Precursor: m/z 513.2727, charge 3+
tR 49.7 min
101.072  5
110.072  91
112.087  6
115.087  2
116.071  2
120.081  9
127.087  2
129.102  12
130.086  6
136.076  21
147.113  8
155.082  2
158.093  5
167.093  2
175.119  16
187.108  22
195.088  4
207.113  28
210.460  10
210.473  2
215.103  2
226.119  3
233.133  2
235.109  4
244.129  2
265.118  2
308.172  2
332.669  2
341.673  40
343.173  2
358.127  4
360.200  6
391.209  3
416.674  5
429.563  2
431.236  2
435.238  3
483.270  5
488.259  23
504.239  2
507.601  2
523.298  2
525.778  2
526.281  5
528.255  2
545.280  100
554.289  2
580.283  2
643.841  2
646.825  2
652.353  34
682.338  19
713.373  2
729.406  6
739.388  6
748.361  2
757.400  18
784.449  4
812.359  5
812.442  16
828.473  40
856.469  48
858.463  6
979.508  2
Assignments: [(175.119, "y1"), (360.200, "y4"), (431.236, "y5"), (545.280, "y7"), (682.338, "y8"), (341.673, "y8++"), (391.209, "y9++"), (979.508, "y11"), (652.353, "y14++"), (435.238, "y14+++"), (235.109, "b2"), (488.259, "b4"), (757.400, "b7"), (856.469, "b8"), (525.778, "b10++"), (554.289, "b11++"), (646.825, "b14++"), (158.093, "y1-NH3"), (343.173, "y4-NH3"), (528.255, "y7-NH3"), (643.841, "y14-NH3++"), (739.388, "b7-H2O"), (207.113, "a2"), (729.406, "a7"), (828.473, "a8"), (507.601, "parent-NH3+++"), (167.093, "HG-CO internal"), (195.088, "HG internal"), (523.298, "PRAPT internal"), (110.072, "Imm-H"), (112.087, "Imm-R-NH3"), (120.081, "Imm-F")]
Potential peptides:
1. SFPRAPTVHGGAGGAR	confident, 99%
Molecular formula: C66H104N24O19; Precursor error: +3.5 ppm; Share of listed intensity explained: 76%; Bonds covered: 11 of 15; Protein match: Keratin, type I cytoskeletal 23 (KRT23, Q9C075); Species: Homo sapiens; Order not shown by the fragments: S1-F2, P3-R4, P6-T7

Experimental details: The specimen is from Homo sapiens. The digest was prepared with trypsin. Fragmentation mode: HCD.